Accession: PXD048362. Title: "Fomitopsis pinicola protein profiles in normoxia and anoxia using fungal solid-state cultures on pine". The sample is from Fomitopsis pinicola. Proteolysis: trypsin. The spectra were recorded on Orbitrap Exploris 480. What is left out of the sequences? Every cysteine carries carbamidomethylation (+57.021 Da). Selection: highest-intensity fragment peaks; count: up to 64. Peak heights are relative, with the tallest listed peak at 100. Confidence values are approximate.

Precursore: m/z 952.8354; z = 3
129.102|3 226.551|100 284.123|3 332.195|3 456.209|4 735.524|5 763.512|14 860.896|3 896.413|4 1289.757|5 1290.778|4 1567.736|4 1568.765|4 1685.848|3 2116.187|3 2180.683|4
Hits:
  RVPLIAIPTEQAPADFIQNSEAYANK (60%)
Fragment assignments:
129.102|3 [y1-18] 226.551|100 [?] 284.123|3 [?] 332.195|3 [y3] 456.209|4 [?] 735.524|5 [a7] 763.512|14 [b7] 860.896|3 [?] 896.413|4 [y8] 1289.757|5 [b12] 1290.778|4 [?] 1567.736|4 [y14] 1568.765|4 [?] 1685.848|3 [?] 2116.187|3 [?] 2180.683|4 [?]